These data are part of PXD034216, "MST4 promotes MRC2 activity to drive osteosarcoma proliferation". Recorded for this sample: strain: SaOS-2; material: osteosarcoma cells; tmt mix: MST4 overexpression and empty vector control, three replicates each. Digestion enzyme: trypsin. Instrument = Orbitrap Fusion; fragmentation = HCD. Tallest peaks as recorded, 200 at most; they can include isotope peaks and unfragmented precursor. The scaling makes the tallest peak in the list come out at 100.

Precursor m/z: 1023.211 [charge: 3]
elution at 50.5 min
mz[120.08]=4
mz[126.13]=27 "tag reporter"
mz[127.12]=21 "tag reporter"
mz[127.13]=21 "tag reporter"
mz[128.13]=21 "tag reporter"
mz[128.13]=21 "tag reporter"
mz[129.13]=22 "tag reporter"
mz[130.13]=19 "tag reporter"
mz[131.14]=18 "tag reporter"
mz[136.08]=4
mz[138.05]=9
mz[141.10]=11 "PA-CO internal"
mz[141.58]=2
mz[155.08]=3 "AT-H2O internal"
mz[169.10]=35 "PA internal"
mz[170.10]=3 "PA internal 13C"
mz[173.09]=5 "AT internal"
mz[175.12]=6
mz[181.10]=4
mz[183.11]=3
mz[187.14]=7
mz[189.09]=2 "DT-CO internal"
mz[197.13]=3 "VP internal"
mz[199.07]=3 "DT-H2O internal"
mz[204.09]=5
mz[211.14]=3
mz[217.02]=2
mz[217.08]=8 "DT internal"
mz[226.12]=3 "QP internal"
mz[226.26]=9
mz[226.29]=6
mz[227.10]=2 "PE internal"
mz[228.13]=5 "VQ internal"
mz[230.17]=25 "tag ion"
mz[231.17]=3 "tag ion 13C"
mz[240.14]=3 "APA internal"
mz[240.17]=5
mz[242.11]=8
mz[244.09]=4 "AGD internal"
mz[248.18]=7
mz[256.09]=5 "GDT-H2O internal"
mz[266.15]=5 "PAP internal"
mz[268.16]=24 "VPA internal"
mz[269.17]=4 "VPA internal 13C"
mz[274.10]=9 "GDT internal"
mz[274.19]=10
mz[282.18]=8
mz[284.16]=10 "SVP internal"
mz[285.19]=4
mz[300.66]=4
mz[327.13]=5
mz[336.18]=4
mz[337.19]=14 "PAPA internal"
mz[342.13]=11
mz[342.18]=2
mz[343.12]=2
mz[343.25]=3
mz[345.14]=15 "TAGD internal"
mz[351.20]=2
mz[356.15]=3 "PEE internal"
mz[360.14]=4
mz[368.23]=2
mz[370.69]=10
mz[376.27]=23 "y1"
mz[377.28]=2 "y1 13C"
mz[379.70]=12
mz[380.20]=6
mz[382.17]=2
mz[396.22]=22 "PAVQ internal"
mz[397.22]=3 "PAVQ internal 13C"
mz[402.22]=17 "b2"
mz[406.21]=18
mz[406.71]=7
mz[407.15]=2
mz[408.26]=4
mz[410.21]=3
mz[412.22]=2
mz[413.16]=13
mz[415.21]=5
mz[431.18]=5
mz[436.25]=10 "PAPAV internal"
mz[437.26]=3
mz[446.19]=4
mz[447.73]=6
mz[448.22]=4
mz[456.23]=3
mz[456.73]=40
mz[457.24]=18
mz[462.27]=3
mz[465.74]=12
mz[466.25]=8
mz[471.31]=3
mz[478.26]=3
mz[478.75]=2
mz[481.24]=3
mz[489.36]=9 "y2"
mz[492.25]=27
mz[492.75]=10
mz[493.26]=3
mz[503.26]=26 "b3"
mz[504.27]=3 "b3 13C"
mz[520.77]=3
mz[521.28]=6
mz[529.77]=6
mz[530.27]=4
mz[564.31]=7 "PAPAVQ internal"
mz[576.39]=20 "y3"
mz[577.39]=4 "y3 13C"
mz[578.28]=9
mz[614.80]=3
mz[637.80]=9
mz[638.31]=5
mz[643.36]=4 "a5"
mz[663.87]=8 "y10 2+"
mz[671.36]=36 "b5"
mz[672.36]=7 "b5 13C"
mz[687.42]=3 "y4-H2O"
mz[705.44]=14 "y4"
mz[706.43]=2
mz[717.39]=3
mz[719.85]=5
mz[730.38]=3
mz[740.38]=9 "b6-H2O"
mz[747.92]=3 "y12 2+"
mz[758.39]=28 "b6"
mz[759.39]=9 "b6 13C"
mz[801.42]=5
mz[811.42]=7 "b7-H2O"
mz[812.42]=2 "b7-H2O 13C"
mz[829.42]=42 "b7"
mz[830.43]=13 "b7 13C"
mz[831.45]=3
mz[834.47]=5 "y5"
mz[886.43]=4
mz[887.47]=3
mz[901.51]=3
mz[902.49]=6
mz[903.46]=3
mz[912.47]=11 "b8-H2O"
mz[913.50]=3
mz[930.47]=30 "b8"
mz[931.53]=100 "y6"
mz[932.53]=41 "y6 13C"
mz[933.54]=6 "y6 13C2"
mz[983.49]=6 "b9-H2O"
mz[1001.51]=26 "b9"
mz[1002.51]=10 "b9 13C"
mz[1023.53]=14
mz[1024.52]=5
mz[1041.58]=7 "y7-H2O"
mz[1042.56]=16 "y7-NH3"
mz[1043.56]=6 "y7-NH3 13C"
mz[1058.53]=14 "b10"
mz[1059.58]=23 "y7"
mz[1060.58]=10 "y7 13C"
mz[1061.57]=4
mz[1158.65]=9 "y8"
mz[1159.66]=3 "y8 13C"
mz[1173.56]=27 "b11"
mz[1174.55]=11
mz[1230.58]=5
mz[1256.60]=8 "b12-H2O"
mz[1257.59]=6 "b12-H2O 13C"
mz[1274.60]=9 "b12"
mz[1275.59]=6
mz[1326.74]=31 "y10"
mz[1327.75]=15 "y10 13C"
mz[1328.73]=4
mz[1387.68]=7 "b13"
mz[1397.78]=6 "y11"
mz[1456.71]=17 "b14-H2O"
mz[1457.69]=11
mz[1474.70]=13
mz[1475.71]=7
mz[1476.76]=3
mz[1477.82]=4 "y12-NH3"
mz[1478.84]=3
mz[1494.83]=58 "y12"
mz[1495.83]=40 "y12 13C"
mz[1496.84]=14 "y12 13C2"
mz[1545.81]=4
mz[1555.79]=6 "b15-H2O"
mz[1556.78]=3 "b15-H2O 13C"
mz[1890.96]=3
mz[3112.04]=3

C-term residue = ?
Residue: lysine (K).

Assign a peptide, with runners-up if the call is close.
[+229.1629]-GDTPASATAGDTLSVPAPAVQPEESLK[+229.1629]
P(correct): 0.99

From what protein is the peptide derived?
Isoform 2 of MICOS complex subunit MIC60 (IMMT, Q16891-2), residues 133 to 159.

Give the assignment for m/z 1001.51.
The peak at m/z 1001.51 is b9: the first 9 residues (GDTPASATA), charge 1+.

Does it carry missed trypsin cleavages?
Missed sites: 0.

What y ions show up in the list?
y1, y2, y3, y4, y5, y6, y7, y8, y10, y11 and y12.